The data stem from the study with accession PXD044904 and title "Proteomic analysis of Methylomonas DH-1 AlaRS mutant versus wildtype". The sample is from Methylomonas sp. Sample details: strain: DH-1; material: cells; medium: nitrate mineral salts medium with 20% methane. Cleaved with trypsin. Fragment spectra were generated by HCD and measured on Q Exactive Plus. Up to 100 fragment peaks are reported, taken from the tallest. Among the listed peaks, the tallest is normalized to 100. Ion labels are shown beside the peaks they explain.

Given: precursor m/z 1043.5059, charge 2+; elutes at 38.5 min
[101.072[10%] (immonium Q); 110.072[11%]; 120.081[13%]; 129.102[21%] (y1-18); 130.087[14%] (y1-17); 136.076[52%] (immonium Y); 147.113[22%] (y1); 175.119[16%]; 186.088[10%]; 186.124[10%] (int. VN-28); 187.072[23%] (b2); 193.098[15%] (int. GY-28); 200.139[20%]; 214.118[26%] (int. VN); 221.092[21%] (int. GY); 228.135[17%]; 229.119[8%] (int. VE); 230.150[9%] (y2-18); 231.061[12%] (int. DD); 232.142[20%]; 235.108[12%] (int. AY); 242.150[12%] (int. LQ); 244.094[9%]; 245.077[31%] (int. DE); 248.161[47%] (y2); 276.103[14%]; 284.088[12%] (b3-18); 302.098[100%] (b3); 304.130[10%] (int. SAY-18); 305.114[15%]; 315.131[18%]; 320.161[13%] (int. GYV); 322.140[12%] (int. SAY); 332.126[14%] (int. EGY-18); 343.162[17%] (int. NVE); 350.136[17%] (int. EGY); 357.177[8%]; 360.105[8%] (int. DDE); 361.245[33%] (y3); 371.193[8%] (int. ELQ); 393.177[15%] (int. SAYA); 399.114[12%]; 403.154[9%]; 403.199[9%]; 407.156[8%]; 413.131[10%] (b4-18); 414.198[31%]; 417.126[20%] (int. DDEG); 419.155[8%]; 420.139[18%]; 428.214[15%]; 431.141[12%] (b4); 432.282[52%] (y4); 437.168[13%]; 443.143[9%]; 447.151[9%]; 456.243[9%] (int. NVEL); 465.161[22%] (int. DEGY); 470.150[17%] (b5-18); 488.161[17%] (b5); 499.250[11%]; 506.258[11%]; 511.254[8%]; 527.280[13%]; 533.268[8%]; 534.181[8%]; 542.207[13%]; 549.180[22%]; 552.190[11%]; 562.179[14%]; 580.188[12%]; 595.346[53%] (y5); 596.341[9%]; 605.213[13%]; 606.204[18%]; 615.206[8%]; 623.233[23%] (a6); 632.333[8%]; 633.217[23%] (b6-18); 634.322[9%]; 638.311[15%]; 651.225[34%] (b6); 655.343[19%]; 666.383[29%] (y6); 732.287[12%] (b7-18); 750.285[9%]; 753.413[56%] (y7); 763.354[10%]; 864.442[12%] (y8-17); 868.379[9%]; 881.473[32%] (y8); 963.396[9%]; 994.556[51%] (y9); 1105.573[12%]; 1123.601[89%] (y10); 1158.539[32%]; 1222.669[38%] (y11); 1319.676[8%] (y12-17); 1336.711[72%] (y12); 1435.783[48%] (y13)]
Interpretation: ADDEGYVNVELQSAYALTK
Conf.: 0.99
Elemental formula: C91H140N22O34
Theoretical neutral mass: 2084.9902 Da
Mass error: +3.4 ppm
Cleavages seen: 17 of 18
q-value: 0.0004
Source protein: ATP synthase subunit delta (atpH, A0A177NLL7)
Position in protein: 102-120
Neutral mass: 2084.997 Da